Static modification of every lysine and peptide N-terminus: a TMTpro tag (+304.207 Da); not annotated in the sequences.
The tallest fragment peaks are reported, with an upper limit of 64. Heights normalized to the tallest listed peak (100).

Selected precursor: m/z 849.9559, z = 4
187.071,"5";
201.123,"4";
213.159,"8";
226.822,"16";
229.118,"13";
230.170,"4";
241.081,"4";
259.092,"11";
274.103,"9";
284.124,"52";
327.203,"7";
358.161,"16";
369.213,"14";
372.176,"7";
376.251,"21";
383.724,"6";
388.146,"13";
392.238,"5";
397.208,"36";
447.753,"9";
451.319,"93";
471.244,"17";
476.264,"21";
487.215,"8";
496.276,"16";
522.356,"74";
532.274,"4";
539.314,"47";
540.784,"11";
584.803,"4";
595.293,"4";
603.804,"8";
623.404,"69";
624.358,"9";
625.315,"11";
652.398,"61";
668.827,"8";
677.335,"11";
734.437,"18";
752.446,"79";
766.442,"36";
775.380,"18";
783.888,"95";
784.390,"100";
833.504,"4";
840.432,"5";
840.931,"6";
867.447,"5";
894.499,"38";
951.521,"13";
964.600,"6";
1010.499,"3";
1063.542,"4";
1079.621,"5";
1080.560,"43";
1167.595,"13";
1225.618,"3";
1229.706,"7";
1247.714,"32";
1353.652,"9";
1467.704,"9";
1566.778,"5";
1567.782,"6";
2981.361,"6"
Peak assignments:
  451.319 y1 +K
  522.356 y2 +A
  623.404 y3 +T
  752.446 y4 +E
  964.600 y6 +LV
  1079.621 y7 +D
  1247.714 y9 +PA
  624.358 y9^2+
  376.251 b1 +A
  539.314 b2 +Y
  652.398 b3 +I
  766.442 b4 +N
  894.499 b5 +Q
  951.521 b6 +G
  1080.560 b7 +E
  1167.595 b8 +S
  1353.652 b10 +GE
  1467.704 b11 +N
  1566.778 b12 +V
  734.437 y4-H2O
  833.504 y5-H2O
  1229.706 y9-H2O
  1063.542 b7-NH3
  187.071 int(GE)
  201.123 int(VE-CO)
  213.159 int(VL)
  229.118 int(VE)
  241.081 int(EE-H2O)
  259.092 int(EE)
  274.103 int(GES)
  284.124 int(PAD)
  327.203 int(NVL)
  358.161 int(VEE)
  372.176 int(EEI)
  388.146 int(SGEN)
  397.208 int(IPAD)
  471.244 int(LVEE)
  496.276 int(PADLV)
  625.315 int(PADLVE)
  1567.782 b12 M+1
Proposed sequence: AYINQGESGENVLVEEIPADLVETAK
Chance of being right: 0.99
Error: -0.4 ppm
Backbone bonds with an ion: 18 of 25

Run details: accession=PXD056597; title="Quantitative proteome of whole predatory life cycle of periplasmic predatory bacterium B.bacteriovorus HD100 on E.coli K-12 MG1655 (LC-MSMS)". Sample species: Bdellovibrio bacteriovorus HD100. Sample conditions: strain: HD100 and K-12 MG1655; material: cell pellet; genotype: wild type; medium: Ca/HEPES buffer. The peptides result from digestion with trypsin. These spectra were measured on Orbitrap Fusion Lumos.